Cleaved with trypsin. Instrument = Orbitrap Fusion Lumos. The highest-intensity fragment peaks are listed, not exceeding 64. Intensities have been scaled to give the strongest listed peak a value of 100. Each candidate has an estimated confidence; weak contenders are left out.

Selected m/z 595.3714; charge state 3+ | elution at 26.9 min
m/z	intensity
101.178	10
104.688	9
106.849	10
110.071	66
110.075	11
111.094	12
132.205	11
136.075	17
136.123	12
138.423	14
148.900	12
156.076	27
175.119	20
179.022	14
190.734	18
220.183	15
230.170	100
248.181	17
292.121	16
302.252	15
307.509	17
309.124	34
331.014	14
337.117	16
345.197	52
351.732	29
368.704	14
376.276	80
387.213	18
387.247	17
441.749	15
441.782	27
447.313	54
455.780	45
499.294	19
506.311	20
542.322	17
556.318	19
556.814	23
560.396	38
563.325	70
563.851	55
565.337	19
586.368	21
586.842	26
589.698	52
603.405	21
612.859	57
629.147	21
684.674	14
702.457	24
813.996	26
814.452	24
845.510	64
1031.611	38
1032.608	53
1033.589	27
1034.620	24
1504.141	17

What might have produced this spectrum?
[+229.1629]-K[+229.1629]DAHSNLLAK[+229.1629] 98%

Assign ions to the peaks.
y1 (376.276); y2 (447.313); y3 (560.396); y7²⁺ (506.311); b2 (702.457); b2²⁺ (351.732); b3²⁺ (387.247); b4²⁺ (455.780); b5²⁺ (499.294); b6²⁺ (556.318); b7²⁺ (612.859); p-NH3³⁺ (589.698); H immonium (110.071); intact tag (230.170)

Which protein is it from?
NIPSNAP domain-containing protein (NIPSNAP2, A0ABI7XNY6), residues 58 to 67.

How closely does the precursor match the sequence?
Theory gives m/z 595.3714; the error is then 0.0 ppm.

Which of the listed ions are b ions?
b2, b3, b4, b5, b6 and b7.

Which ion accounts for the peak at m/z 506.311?
The identity of the m/z 506.311 peak is y7²⁺: the last 7 residues (HSNLLAK), charge 2+.